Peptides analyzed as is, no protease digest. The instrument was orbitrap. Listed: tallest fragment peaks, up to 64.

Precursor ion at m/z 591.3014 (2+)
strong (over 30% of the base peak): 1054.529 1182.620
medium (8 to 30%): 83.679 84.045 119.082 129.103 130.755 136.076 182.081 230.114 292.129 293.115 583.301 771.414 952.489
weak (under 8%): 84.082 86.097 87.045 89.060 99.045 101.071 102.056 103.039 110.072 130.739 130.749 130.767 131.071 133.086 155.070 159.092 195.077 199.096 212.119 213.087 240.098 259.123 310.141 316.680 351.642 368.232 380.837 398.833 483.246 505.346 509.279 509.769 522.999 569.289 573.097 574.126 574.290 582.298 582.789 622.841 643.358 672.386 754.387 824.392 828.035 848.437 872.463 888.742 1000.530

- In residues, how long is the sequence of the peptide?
  Its length is 9 residues.

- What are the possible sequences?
  1) TQKKWAEQY, confident

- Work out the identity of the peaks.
  182.081	y(1)
310.141	y(2)
824.392	y(6)
952.489	y(7)
230.114	b(2)
672.386	b(5)
872.463	b(7)
1000.530	b(8)
292.129	y(2)-18
293.115	y(2)-17
213.087	b(2)-17
582.298	prec-18^2
582.789	prec-17^2
84.045	imm E-18
84.082	imm K-17
101.071	imm Q
102.056	imm E
136.076	imm Y
159.092	imm W

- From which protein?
  Endoplasmic reticulum resident protein 29 (ERP29, P30040), residues 194 to 202.

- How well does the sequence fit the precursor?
  With a calculated m/z of 591.3011, the error comes to +0.5 ppm.